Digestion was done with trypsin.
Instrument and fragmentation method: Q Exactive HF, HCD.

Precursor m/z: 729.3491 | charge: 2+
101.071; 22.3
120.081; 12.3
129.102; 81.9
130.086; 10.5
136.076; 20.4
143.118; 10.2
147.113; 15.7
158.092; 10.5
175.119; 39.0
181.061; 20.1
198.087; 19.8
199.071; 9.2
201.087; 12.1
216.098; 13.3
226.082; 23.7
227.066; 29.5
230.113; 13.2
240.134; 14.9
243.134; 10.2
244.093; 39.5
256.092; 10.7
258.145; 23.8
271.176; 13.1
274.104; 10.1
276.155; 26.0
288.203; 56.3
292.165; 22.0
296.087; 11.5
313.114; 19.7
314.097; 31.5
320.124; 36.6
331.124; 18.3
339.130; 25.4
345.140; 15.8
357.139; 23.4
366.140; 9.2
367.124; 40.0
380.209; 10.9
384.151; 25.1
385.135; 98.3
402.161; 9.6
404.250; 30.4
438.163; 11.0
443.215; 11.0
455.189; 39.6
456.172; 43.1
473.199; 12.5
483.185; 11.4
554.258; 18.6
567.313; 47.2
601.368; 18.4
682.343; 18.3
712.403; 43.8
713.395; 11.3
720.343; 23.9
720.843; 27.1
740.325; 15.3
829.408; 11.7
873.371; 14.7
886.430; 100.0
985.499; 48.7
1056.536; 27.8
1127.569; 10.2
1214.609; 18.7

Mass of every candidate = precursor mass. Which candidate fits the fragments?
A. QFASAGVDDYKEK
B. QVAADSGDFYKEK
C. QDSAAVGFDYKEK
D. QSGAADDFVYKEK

Answer: C

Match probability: 99%
Assignments: a_1 at 101.071, imm. F at 120.081, y_1-H2O at 129.102, y_1-NH3 at 130.086, imm. Y at 136.076, y_1 at 147.113, a_2 at 216.098, b_2-H2O at 226.082, b_2-NH3 at 227.066, internal SAA at 230.113, b_2 at 244.093, internal DSA-H2O at 256.092, y_2-H2O at 258.145, internal DSA at 274.104, y_2 at 276.155, internal YK at 292.165, b_3-H2O at 313.114, b_3-NH3 at 314.097, internal GFD at 320.124, b_3 at 331.124, internal DSAA at 345.140, b_4-H2O at 384.151, b_4-NH3 at 385.135, b_4 at 402.161, y_3 at 404.250, b_5-H2O at 455.189, b_5-NH3 at 456.172, b_5 at 473.199, internal GFDY at 483.185, b_6-H2O at 554.258, y_4 at 567.313, y_5 at 682.343, p-H2O^2 at 720.343, p-H2O^2+i at 720.843, y_6 at 829.408, b_9-H2O at 873.371, y_7 at 886.430, y_8 at 985.499, y_9 at 1056.536, y_10 at 1127.569, y_11 at 1214.609